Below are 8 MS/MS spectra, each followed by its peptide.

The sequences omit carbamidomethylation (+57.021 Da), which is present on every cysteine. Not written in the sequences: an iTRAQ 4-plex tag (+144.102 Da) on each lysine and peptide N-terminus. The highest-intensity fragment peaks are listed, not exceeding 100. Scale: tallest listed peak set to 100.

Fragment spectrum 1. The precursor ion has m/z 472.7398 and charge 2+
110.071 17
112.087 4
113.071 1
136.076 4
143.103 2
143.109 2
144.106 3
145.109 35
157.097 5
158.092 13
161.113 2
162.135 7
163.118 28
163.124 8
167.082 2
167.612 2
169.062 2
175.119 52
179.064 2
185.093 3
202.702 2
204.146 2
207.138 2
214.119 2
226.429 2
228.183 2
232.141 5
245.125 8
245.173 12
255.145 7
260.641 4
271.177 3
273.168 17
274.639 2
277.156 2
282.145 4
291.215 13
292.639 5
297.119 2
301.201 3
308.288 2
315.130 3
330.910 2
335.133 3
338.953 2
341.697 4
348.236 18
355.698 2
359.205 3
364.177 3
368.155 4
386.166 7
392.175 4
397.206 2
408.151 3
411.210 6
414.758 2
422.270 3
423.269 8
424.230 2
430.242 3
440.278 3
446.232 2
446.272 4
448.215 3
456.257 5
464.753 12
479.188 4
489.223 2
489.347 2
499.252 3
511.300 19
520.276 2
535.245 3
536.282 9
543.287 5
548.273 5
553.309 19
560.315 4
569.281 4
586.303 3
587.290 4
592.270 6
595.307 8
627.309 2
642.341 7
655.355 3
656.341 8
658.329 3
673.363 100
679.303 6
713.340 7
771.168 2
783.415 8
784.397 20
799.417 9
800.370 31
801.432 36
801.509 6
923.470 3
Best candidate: SCPPSPR (fairly high, 90%)
Monoisotopic mass: 943.4667 Da
Matched intensity: 23%
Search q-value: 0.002
Protein's organism: Mus musculus
What each peak is: 175.12 (y1), 359.21 (y3), 456.26 (y4), 553.31 (y5), 277.16 (y5 2+), 713.34 (y6), 232.14 (b1), 392.18 (b2), 489.22 (b3), 158.09 (y1-NH3), 255.15 (y2-NH3), 536.28 (y5-NH3), 204.15 (a1), 364.18 (a2), 112.09 (R-NH3 immonium), 145.11 (cleaved tag)

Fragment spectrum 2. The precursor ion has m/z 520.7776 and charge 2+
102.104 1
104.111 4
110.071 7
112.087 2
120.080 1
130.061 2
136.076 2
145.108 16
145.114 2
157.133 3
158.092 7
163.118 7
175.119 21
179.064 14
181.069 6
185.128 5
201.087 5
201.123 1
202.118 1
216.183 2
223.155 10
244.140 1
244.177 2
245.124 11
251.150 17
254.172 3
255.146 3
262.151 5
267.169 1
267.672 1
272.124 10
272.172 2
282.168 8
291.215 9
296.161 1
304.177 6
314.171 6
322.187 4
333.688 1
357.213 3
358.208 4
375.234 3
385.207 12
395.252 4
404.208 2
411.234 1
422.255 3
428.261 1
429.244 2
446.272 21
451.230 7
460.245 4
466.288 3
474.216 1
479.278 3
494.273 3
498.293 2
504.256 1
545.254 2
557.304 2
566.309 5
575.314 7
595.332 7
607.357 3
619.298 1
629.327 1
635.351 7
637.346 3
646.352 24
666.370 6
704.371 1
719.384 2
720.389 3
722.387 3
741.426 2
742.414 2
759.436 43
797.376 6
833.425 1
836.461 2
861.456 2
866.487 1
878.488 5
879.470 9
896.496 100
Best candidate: VCASGMK (fairly high, 90%)
Monoisotopic mass: 1039.5398 Da
Matched intensity: 9%
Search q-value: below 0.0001
Protein's organism: Mus musculus
What each peak is: 291.22 (y1), 422.26 (y2), 479.28 (y3), 566.31 (y4), 637.35 (y5), 797.38 (y6), 244.18 (b1), 404.21 (b2), 619.30 (b5), 216.18 (a1), 145.11 (cleaved tag)

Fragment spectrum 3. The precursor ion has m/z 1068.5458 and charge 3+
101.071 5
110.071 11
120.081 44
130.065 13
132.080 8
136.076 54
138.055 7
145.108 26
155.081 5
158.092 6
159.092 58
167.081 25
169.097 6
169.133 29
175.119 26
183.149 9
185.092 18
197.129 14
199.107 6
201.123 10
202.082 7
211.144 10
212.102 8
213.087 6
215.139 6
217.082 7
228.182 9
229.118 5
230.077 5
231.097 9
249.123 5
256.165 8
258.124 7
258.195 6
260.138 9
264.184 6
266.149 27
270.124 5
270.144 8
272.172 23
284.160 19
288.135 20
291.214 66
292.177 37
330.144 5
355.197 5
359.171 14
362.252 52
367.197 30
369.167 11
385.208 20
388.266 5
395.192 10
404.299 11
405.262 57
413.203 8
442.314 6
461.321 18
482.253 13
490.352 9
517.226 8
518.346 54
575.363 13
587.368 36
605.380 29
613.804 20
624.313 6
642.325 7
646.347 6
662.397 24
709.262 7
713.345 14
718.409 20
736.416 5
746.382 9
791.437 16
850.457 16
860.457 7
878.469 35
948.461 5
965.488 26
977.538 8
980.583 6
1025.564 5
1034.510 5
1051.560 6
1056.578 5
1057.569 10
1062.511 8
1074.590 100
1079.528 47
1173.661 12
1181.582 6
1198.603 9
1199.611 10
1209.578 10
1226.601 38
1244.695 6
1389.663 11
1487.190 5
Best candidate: FIISMNDNFYPSVTWAVPVSESNVAK (high, 99%)
Monoisotopic mass: 3202.6253 Da
Matched intensity: 76%
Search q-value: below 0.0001
Protein's organism: Mus musculus
What each peak is: 291.21 (y1), 362.25 (y2), 461.32 (y3), 575.36 (y4), 662.40 (y5), 791.44 (y6), 878.47 (y7), 977.54 (y8), 1074.59 (y9), 1173.66 (y10), 1244.70 (y11), 292.18 (b1), 405.26 (b2), 518.35 (b3), 605.38 (b4), 736.42 (b5), 850.46 (b6), 965.49 (b7), 1079.53 (b8), 1226.60 (b9), 1389.66 (b10), 860.46 (y7-H2O), 1056.58 (y9-H2O), 1057.57 (y9-NH3), 587.37 (b4-H2O), 718.41 (b5-H2O), 948.46 (b7-NH3), 1062.51 (b8-NH3), 1209.58 (b9-NH3), 264.18 (a1), 490.35 (a3), 1198.60 (a9), 167.08 (int. PS-H2O), 169.13 (int. VP-CO), 185.09 (int. PS), 197.13 (int. VP), 201.12 (int. IS), 202.08 (int. SN), 217.08 (int. SE), 230.08 (int. ND), 258.12 (int. WA), 260.14 (int. TW-CO), 266.15 (int. PSV-H2O), 270.12 (int. TW-H2O), 284.16 (int. PSV), 288.14 (int. TW), 359.17 (int. TWA), 385.21 (int. PSVT), 413.20 (int. PVSE), 642.33 (int. PSVTWA), 120.08 (F immonium), 136.08 (Y immonium), 159.09 (W immonium), 145.11 (cleaved tag), 1199.61 (a9 isotope)

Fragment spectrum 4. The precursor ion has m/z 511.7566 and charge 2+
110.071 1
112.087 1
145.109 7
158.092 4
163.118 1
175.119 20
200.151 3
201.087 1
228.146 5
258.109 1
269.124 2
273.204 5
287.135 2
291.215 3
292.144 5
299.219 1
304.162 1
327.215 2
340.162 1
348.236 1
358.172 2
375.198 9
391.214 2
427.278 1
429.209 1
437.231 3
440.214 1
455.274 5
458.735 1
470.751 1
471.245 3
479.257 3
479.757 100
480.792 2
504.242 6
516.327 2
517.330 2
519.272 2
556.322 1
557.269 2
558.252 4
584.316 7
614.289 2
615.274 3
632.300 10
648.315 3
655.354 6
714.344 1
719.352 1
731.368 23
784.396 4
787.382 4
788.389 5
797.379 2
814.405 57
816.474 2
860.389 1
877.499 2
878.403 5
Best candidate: M(ox)VQEAER (high, 99%)
Monoisotopic mass: 1021.4984 Da
Matched intensity: 63%
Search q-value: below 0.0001
What each peak is: 175.12 (y1), 304.16 (y2), 375.20 (y3), 504.24 (y4), 632.30 (y5), 731.37 (y6), 292.14 (b1), 391.21 (b2), 519.27 (b3), 648.32 (b4), 719.35 (b5), 158.09 (y1-NH3), 287.14 (y2-NH3), 358.17 (y3-NH3), 614.29 (y5-H2O), 615.27 (y5-NH3), 714.34 (y6-NH3), 327.22 (b2-CH4SO), 455.27 (b3-CH4SO), 584.32 (b4-CH4SO), 655.35 (b5-CH4SO), 784.40 (b6-CH4SO), 479.76 (p-CH4SO 2+), 112.09 (R-NH3 immonium), 145.11 (cleaved tag)

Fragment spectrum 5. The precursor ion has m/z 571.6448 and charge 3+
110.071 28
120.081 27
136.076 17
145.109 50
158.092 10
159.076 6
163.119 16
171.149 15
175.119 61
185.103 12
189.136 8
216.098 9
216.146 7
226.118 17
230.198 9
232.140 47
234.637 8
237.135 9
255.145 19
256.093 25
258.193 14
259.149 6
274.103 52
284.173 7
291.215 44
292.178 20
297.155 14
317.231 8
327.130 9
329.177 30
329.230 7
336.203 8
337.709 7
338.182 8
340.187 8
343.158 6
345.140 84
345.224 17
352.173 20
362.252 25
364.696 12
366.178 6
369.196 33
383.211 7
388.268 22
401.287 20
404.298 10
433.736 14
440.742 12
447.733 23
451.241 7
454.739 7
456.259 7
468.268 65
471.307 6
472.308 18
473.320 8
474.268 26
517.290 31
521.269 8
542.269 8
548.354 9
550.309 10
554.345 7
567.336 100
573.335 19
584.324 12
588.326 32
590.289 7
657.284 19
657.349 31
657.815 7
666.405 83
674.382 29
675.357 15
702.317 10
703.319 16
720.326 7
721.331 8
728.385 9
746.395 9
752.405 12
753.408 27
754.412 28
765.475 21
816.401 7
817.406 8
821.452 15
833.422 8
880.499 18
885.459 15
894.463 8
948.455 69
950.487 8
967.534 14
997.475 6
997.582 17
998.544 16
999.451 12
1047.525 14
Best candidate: FPQASASDVVVVHGR (high, 99%)
Monoisotopic mass: 1711.9128 Da
Matched intensity: 52%
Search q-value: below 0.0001
Protein's organism: Mus musculus
What each peak is: 175.12 (y1), 232.14 (y2), 369.20 (y3), 185.10 (y3 2+), 468.27 (y4), 234.64 (y4 2+), 567.34 (y5), 284.17 (y5 2+), 666.41 (y6), 765.48 (y7), 880.50 (y8), 967.53 (y9), 292.18 (b1), 517.29 (b3), 588.33 (b4), 675.36 (b5), 746.40 (b6), 833.42 (b7), 948.46 (b8), 1047.53 (b9), 158.09 (y1-NH3), 352.17 (y3-NH3), 451.24 (y4-NH3), 550.31 (y5-NH3), 657.35 (b5-H2O), 728.39 (b6-H2O), 816.40 (b7-NH3), 159.08 (int. AS), 226.12 (int. PQ), 237.14 (int. VH), 256.09 (int. ASD-H2O), 274.10 (int. ASD), 297.16 (int. PQA), 336.20 (int. VVH), 110.07 (H immonium), 120.08 (F immonium), 145.11 (cleaved tag)

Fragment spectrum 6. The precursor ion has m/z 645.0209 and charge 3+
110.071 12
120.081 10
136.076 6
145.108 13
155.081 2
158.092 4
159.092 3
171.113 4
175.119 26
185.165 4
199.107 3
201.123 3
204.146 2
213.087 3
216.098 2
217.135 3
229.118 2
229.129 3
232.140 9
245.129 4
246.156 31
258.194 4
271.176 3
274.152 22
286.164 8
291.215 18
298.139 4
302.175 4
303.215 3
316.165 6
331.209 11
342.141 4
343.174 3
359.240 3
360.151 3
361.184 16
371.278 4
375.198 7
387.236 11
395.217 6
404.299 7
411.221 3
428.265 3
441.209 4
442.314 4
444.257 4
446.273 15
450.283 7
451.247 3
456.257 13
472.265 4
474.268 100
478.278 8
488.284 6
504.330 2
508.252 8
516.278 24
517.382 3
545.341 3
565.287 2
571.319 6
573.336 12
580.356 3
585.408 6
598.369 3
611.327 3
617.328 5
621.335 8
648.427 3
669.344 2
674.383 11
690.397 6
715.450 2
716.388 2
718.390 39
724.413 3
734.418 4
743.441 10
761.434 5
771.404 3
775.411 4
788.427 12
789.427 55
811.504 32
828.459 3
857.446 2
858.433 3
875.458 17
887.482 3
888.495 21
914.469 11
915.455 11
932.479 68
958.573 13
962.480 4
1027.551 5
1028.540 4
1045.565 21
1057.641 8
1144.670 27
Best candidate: ESIPFAVIGSNTVVEAR (high, 99%)
Monoisotopic mass: 1932.0438 Da
Matched intensity: 62%
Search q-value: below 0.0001
Protein's organism: Mus musculus
What each peak is: 175.12 (y1), 246.16 (y2), 375.20 (y3), 573.34 (y5), 674.38 (y6), 788.43 (y7), 875.46 (y8), 932.48 (y9), 1045.57 (y10), 274.15 (b1), 361.18 (b2), 474.27 (b3), 571.32 (b4), 718.39 (b5), 789.43 (b6), 888.50 (b7), 158.09 (y1-NH3), 229.13 (y2-NH3), 857.45 (y8-H2O), 858.43 (y8-NH3), 914.47 (y9-H2O), 915.46 (y9-NH3), 1027.55 (y10-H2O), 1028.54 (y10-NH3), 343.17 (b2-H2O), 456.26 (b3-H2O), 446.27 (a3), 690.40 (a5), 761.43 (a6), 171.11 (int. AV), 201.12 (int. SI), 216.10 (int. NT), 217.14 (int. PF-CO), 229.12 (int. VE), 245.13 (int. PF), 316.17 (int. PFA), 360.15 (int. GSNT), 120.08 (F immonium), 145.11 (cleaved tag)

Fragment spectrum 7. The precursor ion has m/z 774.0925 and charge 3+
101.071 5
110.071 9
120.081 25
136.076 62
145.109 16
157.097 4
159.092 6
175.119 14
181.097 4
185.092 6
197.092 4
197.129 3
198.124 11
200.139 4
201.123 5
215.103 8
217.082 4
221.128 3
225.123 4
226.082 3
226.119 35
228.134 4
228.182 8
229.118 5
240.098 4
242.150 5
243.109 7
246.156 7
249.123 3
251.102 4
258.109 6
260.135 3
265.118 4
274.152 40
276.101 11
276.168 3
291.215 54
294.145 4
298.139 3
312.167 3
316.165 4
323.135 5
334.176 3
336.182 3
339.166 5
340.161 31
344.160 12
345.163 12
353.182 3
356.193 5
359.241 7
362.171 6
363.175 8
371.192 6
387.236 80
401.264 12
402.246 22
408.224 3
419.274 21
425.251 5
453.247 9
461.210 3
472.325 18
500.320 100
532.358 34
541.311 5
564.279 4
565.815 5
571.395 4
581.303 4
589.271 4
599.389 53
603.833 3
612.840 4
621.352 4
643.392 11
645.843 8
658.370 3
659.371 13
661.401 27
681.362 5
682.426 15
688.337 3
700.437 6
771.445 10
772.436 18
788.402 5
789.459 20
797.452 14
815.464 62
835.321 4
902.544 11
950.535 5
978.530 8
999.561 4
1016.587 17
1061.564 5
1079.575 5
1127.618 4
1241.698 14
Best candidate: EIIVTDYTPQNLQELQK (high, 99%)
Monoisotopic mass: 2319.2566 Da
Matched intensity: 79%
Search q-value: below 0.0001
Protein's organism: Mus musculus
What each peak is: 291.22 (y1), 419.27 (y2), 532.36 (y3), 661.40 (y4), 789.46 (y5), 902.54 (y6), 1016.59 (y7), 1241.70 (y9), 621.35 (y9 2+), 274.15 (b1), 387.24 (b2), 500.32 (b3), 599.39 (b4), 700.44 (b5), 815.46 (b6), 978.53 (b7), 1079.58 (b8), 401.26 (y2-H2O), 402.25 (y2-NH3), 643.39 (y4-H2O), 771.45 (y5-H2O), 772.44 (y5-NH3), 999.56 (y7-NH3), 1127.62 (y8-NH3), 612.84 (y9-NH3 2+), 682.43 (b5-H2O), 797.45 (b6-H2O), 1061.56 (b8-H2O), 246.16 (a1), 359.24 (a2), 472.33 (a3), 571.40 (a4), 950.54 (a7), 198.12 (int. PQ-CO), 200.14 (int. NL-CO), 201.12 (int. VT), 217.08 (int. TD), 226.12 (int. PQ), 228.13 (int. NL), 240.10 (int. QE-H2O), 242.15 (int. LQ), 243.11 (int. QN), 258.11 (int. QE), 265.12 (int. YT), 340.16 (int. PQN), 344.16 (int. YTP-H2O), 353.18 (int. LQE-H2O), 356.19 (int. QNL), 362.17 (int. YTP), 371.19 (int. LQE), 453.25 (int. PQNL), 581.30 (int. PQNLQ), 101.07 (Q immonium), 136.08 (Y immonium), 145.11 (cleaved tag)

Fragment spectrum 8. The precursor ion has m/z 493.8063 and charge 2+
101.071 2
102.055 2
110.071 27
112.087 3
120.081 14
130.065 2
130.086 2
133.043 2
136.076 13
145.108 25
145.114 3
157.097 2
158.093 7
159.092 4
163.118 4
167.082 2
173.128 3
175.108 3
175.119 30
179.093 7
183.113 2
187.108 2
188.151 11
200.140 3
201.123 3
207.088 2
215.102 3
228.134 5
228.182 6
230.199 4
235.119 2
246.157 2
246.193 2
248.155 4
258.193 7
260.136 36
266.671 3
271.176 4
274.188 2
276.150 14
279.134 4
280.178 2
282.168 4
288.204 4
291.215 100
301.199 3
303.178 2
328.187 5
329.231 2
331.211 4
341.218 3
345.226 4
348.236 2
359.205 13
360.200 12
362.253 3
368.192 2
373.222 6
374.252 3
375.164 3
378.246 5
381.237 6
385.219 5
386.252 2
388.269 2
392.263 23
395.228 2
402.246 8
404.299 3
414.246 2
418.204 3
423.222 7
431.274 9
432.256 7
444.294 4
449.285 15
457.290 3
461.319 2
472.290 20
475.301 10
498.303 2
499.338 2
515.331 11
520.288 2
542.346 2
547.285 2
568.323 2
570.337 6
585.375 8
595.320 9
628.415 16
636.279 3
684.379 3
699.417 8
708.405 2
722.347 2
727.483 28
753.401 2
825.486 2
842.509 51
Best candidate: DVLLNLR (high, 99%)
Monoisotopic mass: 985.6042 Da
Matched intensity: 32%
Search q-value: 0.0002
Protein's organism: Mus musculus
What each peak is: 175.12 (y1), 288.20 (y2), 402.25 (y3), 515.33 (y4), 628.42 (y5), 727.48 (y6), 260.14 (b1), 359.21 (b2), 472.29 (b3), 585.38 (b4), 699.42 (b5), 158.09 (y1-NH3), 271.18 (y2-NH3), 385.22 (y3-NH3), 498.30 (y4-NH3), 331.21 (a2), 444.29 (a3), 341.22 (int. LLN), 112.09 (R-NH3 immonium), 145.11 (cleaved tag)

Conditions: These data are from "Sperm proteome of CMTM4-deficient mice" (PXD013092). The specimen is from Mus musculus. The protein sample was treated with trypsin for digestion. Analysis was carried out on Q Exactive.